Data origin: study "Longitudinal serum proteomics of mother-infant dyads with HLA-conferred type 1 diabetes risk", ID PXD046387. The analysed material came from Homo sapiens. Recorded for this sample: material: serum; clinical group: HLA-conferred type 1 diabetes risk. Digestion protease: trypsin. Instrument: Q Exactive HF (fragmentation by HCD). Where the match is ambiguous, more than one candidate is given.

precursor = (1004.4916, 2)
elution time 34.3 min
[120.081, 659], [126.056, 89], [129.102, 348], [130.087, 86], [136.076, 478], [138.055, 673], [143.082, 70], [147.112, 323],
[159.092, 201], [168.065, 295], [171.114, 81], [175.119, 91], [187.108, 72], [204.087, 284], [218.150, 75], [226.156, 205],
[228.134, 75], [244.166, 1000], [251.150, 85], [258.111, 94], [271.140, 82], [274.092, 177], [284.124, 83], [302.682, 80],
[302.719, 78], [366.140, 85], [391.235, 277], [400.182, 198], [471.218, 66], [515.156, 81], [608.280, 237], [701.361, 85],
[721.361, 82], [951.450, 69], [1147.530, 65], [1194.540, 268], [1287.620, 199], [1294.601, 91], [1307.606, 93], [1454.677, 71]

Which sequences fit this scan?
[+43.0058]-VQEAHLTEDQIFYFPK (0.85)

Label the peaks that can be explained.
y2+ (244.166) | immonium F (120.081) | immonium Y (136.076) | y1-H2O+ (129.102) | y1+ (147.112) | y3+ (391.235) | b10+ (1194.540) | b5+ (608.280) | y2-H2O+ (226.156) | y10+ (1287.620) | b3+ (400.182) | b11+ (1307.606) | y1-NH3+ (130.087) | y5+ (701.361) | internal HL (251.150) | b6+ (721.361) | b2+ (271.140) | b12+ (1454.677) | b1+ (143.082) | b8+ (951.450) | b4+ (471.218)